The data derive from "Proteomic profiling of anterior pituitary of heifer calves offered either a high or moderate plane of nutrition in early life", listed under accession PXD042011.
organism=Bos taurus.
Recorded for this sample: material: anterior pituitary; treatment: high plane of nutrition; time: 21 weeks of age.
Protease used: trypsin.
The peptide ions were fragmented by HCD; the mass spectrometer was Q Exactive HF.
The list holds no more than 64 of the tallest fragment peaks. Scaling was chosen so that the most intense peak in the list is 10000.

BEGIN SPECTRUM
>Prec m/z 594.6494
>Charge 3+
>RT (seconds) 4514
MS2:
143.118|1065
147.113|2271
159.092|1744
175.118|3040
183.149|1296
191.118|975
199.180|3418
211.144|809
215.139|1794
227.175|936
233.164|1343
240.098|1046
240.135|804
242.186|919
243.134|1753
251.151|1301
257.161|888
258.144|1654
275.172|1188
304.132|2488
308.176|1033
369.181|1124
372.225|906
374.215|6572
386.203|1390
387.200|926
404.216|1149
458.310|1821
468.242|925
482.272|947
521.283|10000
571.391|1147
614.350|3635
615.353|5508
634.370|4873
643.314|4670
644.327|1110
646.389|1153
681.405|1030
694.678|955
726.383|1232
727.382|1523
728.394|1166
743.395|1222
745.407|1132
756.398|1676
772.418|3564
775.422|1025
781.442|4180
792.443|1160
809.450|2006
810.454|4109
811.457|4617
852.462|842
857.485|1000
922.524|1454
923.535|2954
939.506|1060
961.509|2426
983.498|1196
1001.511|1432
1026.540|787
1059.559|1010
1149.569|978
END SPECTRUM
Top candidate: LHATGYISSAFLFGAAR, very strong, 99%
Formula: C83H124N22O22
Error: +0.2 ppm
Intensity explained: 33%
Order not fixed by the main ion series: L1-H2, A3-Y6, G14-A16
Marked peaks:
521.283  y5
374.215  y4
634.370  y6
643.314  b6
781.442  y7
175.118  y1
756.398  b7
1001.511  b10
251.151  b2
983.498  b10-H2O
939.506  y9
852.462  y8
1026.540  y10
Probably co-isolated: EIRPALELLEPIEQK (3+), giving y1 147.113, b2 243.134, y2 275.172, y3 404.216, y5 614.350, y6 743.395, b7 809.450